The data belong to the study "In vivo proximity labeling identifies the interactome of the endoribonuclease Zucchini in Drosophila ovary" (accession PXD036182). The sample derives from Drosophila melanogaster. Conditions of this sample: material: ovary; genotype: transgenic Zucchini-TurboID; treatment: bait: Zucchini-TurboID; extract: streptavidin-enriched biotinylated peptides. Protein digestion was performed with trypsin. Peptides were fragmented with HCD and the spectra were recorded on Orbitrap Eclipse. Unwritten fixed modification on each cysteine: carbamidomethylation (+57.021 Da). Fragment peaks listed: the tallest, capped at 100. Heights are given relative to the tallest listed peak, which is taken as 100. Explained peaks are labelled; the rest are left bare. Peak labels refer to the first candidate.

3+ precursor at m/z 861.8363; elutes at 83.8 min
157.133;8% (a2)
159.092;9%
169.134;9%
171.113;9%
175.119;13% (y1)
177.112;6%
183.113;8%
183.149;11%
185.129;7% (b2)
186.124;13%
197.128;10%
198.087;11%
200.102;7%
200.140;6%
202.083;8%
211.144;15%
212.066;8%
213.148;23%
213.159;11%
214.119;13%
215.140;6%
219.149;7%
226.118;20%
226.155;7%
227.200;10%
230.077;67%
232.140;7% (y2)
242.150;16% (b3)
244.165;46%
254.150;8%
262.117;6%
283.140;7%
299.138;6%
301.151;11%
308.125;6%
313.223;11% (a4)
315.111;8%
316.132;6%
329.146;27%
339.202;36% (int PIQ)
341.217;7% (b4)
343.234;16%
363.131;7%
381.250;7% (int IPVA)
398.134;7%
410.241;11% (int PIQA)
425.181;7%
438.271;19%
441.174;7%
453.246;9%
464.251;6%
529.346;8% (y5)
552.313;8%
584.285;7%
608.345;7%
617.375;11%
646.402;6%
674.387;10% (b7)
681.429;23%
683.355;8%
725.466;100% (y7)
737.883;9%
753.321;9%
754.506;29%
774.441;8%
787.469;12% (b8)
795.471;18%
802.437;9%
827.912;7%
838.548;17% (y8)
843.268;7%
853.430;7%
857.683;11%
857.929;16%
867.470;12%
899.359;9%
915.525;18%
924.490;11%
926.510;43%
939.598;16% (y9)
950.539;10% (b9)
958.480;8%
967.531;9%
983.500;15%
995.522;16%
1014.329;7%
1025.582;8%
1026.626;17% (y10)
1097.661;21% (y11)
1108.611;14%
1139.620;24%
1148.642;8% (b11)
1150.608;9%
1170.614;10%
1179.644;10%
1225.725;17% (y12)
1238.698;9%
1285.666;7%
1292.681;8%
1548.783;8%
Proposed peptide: AIGVLGYIYPTPIQASTIPVALLGR, 0.99
Modified residues: none
Monoisotopic mass: 2582.4836 Da
Precursor error: +1.3 ppm
Explained intensity: 27%
Cleavages seen: 16 of 24
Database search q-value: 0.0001
Organism: Drosophila melanogaster
Measured neutral mass: 2582.487 Da
Another precursor seems to contribute: DNVFNYYIPLHGLVSYGALAVNVMNPQIVPK (4+, m/z 862.20): b2 230.077, y2 244.165, b3 329.146, y3 343.234, y6 681.429, b6 753.321, y7 795.471, y8 926.510, y9 1025.582, y10 1139.620, y11 1238.698